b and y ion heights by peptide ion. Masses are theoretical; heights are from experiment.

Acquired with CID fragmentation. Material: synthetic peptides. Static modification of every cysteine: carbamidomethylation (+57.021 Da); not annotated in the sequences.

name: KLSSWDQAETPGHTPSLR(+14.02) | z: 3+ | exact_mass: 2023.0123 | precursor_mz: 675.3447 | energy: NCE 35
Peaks
195.129=10 <y3^2+>
242.186=30 <b2>
243.655=30 <y4^2+>
294.179=30 <y5^2+>
301.668=30 <b5^2+>
302.219=70 <y2>
329.218=40 <b3>
359.182=30 <b6^2+>
362.709=70 <y6^2+>
389.251=50 <y3>
391.219=50 <y7^2+>
416.250=30 <b4>
423.211=20 <b7^2+>
439.746=509 <y8^2+>
486.303=559 <y4>
490.270=599 <y9^2+>
523.251=40 <b9^2+>
554.791=50 <y10^2+>
573.775=160 <b10^2+>
587.351=400 <y5>
590.309=80 <y11^2+>
602.330=160 <b5>
622.301=60 <b11^2+>
650.812=70 <b12^2+>
654.339=450 <y12^2+>
711.852=140 <y13^2+>
717.357=200 <b6>
719.341=220 <b13^2+>
724.410=110 <y6>
769.865=330 <b14^2+>
781.432=120 <y7>
804.892=160 <y14^2+>
818.392=10 <b15^2+>
845.415=70 <b7>
848.408=230 <y15^2+>
861.908=90 <b16^2+>
878.484=579 <y8>
891.924=999 <y16^2+>
916.452=80 <b8>
918.450=110 <b17^2+>
948.466=769 <y17^2+>
979.532=90 <y9>
1045.495=380 <b9>
1108.575=40 <y10>
1146.543=280 <b10>
1179.612=10 <y11>
1300.617=60 <b12>
//

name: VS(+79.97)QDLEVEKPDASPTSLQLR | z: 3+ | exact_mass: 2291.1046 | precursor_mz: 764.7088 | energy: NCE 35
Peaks
267.074=20 <b2>
288.203=20 <y2>
395.133=10 <b3>
407.743=290 <y7^2+>
416.262=50 <y3>
451.259=70 <y8^2+>
486.777=20 <y9^2+>
510.160=40 <b4>
529.346=70 <y4>
544.291=20 <y10^2+>
554.750=30 <b9^2+>
592.817=769 <y11^2+>
603.276=40 <b10^2+>
616.378=180 <y5>
623.244=50 <b5>
656.865=999 <y12^2+>
660.790=70 <b11^2+>
696.308=90 <b12^2+>
717.425=160 <y6>
721.386=370 <y13^2+>
739.824=70 <b13^2+>
752.286=120 <b6>
770.920=150 <y14^2+>
814.478=779 <y7>
835.441=450 <y15^2+>
851.355=60 <b7>
882.390=360 <b16^2+>
891.983=200 <y16^2+>
901.510=220 <y8>
949.497=270 <y17^2+>
972.547=180 <y9>
980.397=150 <b8>
1002.962=30 <b18^2+>
1013.526=180 <y18^2+>
1059.504=20 <b19^2+>
1087.574=50 <y10>
1097.025=130 <y19^2+>
1108.492=90 <b9>
1184.627=240 <y11>
1391.609=20 <b12>
1478.641=50 <b13>
//

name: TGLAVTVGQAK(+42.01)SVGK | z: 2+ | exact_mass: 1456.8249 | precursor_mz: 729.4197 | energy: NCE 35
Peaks
272.160=50 <b3>
303.203=30 <y3>
343.198=90 <b4>
390.235=230 <y4>
442.266=180 <b5>
508.790=20 <y10^2+>
543.314=80 <b6>
558.325=10 <y11^2+>
560.340=160 <y5>
593.843=30 <y12^2+>
631.377=150 <y6>
642.382=160 <b7>
650.385=20 <y13^2+>
699.404=40 <b8>
759.436=150 <y7>
816.457=999 <y8>
827.462=60 <b9>
898.499=90 <b10>
915.526=290 <y9>
1016.573=739 <y10>
1068.605=230 <b11>
1115.642=180 <y11>
1155.637=40 <b12>
1186.679=50 <y12>
1254.705=130 <b13>
1311.727=60 <b14>
//

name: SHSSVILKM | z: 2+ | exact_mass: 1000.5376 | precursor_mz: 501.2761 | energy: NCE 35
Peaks
150.058=50 <y1>
225.098=529 <b2>
278.153=250 <y2>
312.130=120 <b3>
362.703=20 <b7^2+>
391.237=140 <y3>
399.162=20 <b4>
426.751=300 <b8^2+>
457.760=150 <y8^2+>
603.390=30 <y5>
611.315=470 <b6>
690.422=210 <y6>
724.399=999 <b7>
777.454=919 <y7>
852.494=160 <b8>
//

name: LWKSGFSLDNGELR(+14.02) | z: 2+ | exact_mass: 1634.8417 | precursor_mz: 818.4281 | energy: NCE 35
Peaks
300.171=130 <b2>
302.219=90 <y2>
415.722=10 <y7^2+>
428.266=70 <b3>
488.283=60 <y4>
515.298=130 <b4>
532.772=20 <y9^2+>
572.319=60 <b5>
574.790=20 <b10^2+>
602.326=340 <y5>
603.301=50 <b11^2+>
604.799=20 <y11^2+>
668.846=999 <y12^2+>
717.353=180 <y6>
719.388=140 <b6>
761.886=260 <y13^2+>
806.420=60 <b7>
830.437=150 <y7>
917.469=360 <y8>
919.504=60 <b8>
1034.531=170 <b9>
1064.537=200 <y9>
1121.559=410 <y10>
1148.573=40 <b10>
1208.591=909 <y11>
1334.638=130 <b12>
1336.686=90 <y12>
1447.722=40 <b13>
//

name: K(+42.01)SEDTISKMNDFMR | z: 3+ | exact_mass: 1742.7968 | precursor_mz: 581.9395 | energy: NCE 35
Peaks
175.119=10 <y1>
227.118=20 <y3^2+>
258.145=120 <b2>
284.631=20 <y4^2+>
302.135=20 <b5^2+>
306.159=20 <y2>
387.187=70 <b3>
402.193=20 <b7^2+>
407.173=30 <y6^2+>
453.228=240 <y3>
466.240=30 <b8^2+>
471.220=100 <y7^2+>
502.214=140 <b4>
514.736=260 <y8^2+>
531.760=30 <b9^2+>
568.255=110 <y4>
571.278=110 <y9^2+>
588.782=20 <b10^2+>
603.262=80 <b5>
621.802=400 <y10^2+>
646.295=120 <b11^2+>
679.316=300 <y11^2+>
682.298=200 <y5>
716.346=60 <b6>
719.830=70 <b12^2+>
743.837=999 <y12^2+>
785.350=40 <b13^2+>
787.353=819 <y13^2+>
803.378=40 <b7>
813.338=290 <y6>
931.473=40 <b8>
941.433=40 <y7>
1028.465=60 <y8>
//

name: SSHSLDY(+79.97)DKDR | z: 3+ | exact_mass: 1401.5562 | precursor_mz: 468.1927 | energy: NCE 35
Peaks
175.071=143 <b2>
209.624=48 <y3^2+>
290.146=95 <y2>
312.130=48 <b3>
388.652=571 <y5^2+>
399.162=48 <b4>
418.241=71 <y3>
435.655=71 <b7^2+>
446.166=214 <y6^2+>
502.708=190 <y7^2+>
533.268=48 <y4>
546.224=999 <y8^2+>
614.753=405 <y9^2+>
627.273=143 <b6>
776.297=24 <y5>
891.324=71 <y6>
985.330=24 <b8>
//

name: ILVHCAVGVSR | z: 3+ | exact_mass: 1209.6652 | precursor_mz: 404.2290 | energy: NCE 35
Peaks
209.624=24 <y4^2+>
227.175=106 <b2>
259.158=24 <y5^2+>
262.151=59 <y2>
347.689=129 <b6^2+>
361.219=35 <y3>
374.692=24 <y7^2+>
397.223=259 <b7^2+>
418.241=482 <y4>
425.734=35 <b8^2+>
443.222=24 <y8^2+>
463.303=12 <b4>
475.268=24 <b9^2+>
492.756=999 <y9^2+>
517.309=59 <y5>
549.298=153 <y10^2+>
694.370=118 <b6>
793.439=24 <b7>
//

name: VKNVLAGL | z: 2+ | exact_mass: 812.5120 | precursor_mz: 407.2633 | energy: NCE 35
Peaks
132.102=210 <y1>
189.123=639 <y2>
228.171=250 <b2>
260.160=609 <y3>
277.687=20 <b5^2+>
313.205=50 <b6^2+>
341.716=50 <b7^2+>
342.214=90 <b3>
373.245=539 <y4>
441.282=420 <b4>
472.313=50 <y5>
554.366=989 <b5>
586.356=410 <y6>
625.403=999 <b6>
682.425=380 <b7>
714.451=160 <y7>
//

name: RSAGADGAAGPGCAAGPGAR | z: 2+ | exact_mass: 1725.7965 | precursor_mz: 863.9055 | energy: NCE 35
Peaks
443.236=20 <b5>
457.252=30 <y5>
528.289=20 <y6>
558.263=829 <b6>
599.326=20 <y7>
686.322=60 <b8>
757.359=50 <b9>
759.357=20 <y8>
776.850=10 <b19^2+>
814.380=50 <b10>
816.378=20 <y9>
913.431=20 <y10>
970.452=40 <y11>
1041.489=30 <y12>
1112.527=20 <y13>
1169.548=999 <y14>
1199.522=10 <b14>
1270.559=40 <b15>
1284.575=20 <y15>
1327.581=50 <b16>
1483.671=20 <y18>
1552.692=40 <b19>
1570.703=40 <y19>
//

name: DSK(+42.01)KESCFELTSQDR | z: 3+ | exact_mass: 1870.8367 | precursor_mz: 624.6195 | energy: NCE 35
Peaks
290.146=100 <y2>
303.646=30 <y5^2+>
360.188=50 <y6^2+>
373.172=90 <b3>
418.204=210 <y3>
424.709=30 <y7^2+>
439.190=40 <b7^2+>
498.243=120 <y8^2+>
501.267=40 <b4>
505.237=649 <y4>
512.724=150 <b8^2+>
577.245=739 <b9^2+>
606.284=999 <y5>
630.309=40 <b5>
633.787=180 <b10^2+>
684.311=609 <b11^2+>
686.296=20 <y11^2+>
717.341=60 <b6>
719.368=529 <y6>
727.827=100 <b12^2+>
750.343=130 <y12^2+>
791.856=200 <b13^2+>
835.396=100 <y13^2+>
848.411=160 <y7>
849.370=120 <b14^2+>
877.372=90 <b7>
878.912=10 <y14^2+>
995.479=40 <y8>
1024.440=60 <b8>
1153.483=100 <b9>
1266.567=20 <b10>
//